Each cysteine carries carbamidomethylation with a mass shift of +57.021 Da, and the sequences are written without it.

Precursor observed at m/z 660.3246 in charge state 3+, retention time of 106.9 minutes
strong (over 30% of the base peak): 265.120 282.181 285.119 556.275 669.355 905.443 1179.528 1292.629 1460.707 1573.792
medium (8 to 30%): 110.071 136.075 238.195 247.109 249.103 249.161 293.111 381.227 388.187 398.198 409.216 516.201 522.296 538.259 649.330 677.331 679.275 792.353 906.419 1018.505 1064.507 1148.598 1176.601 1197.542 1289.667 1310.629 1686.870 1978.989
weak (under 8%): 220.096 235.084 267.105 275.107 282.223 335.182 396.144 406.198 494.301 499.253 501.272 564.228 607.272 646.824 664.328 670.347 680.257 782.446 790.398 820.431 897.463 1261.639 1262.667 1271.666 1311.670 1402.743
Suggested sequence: EYLLYREDDILGTLHE [strong, 90%]
Molecular formula: C89H135N21O30
Precursor mass error: -8.3 ppm
Explained intensity: 66%
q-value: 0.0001
Residues the ladder does not order: E1-Y2, R6-D8, H15-E16
Annotation: 285.119 = y2, 398.198 = y3, 499.253 = y4, 556.275 = y5, 669.355 = y6, 335.182 = y6^2+, 782.446 = y7, 897.463 = y8, 649.330 = y11^2+, 1460.707 = y12, 1573.792 = y13, 1686.870 = y14, 293.111 = b2, 406.198 = b3, 1197.542 = b9, 1310.629 = b10, 267.105 = y2-H2O, 538.259 = y5-H2O, 275.107 = b2-H2O, 388.187 = b3-H2O, 501.272 = b4-H2O, 664.328 = b5-H2O, 820.431 = b6-H2O, 1064.507 = b8-H2O, 1179.528 = b9-H2O, 1292.629 = b10-H2O, 265.120 = a2, 1978.989 = precursor, 110.071 = immonium H, 136.075 = immonium Y

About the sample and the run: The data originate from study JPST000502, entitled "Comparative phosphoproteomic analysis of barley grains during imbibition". Conditions of this sample: organism: Hordeum vulgare; strain: Golden Promise; material: embryo; extract: phosphopeptide enrichment (HAMMOC, titania). The digesting enzyme was trypsin. Instrument = TripleTOF 5600.